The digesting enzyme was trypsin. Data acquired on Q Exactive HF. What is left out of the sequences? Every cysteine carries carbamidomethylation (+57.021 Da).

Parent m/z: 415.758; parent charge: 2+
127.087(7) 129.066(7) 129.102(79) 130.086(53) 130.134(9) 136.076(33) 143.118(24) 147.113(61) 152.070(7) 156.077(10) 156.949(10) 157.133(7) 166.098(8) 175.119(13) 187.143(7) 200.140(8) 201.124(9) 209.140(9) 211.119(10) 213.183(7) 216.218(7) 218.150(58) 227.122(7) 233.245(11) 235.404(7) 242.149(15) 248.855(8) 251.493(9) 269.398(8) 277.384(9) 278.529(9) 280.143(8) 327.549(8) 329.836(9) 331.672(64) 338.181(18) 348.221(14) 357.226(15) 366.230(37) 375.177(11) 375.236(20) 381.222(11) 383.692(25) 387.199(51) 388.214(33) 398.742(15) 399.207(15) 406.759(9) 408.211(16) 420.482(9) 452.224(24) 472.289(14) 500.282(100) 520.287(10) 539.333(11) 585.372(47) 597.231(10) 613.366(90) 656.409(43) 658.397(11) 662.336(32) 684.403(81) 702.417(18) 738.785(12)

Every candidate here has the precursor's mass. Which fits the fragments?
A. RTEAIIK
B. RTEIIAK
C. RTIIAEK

Answer B: RTEIIAK. The b and y ion matches total 3 for A, 6 for B and 2 for C.

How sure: fairly high
Labelled peaks:
500.282 b(4)
613.366 b(5)
684.403 b(6)
129.102 y(1)-H2O
147.113 y(1)
218.150 y(2)
130.086 y(1)-NH3
387.199 b(3)
585.372 a(5)
656.409 a(6)
472.289 a(4)
201.124 y(2)-NH3
200.140 y(2)-H2O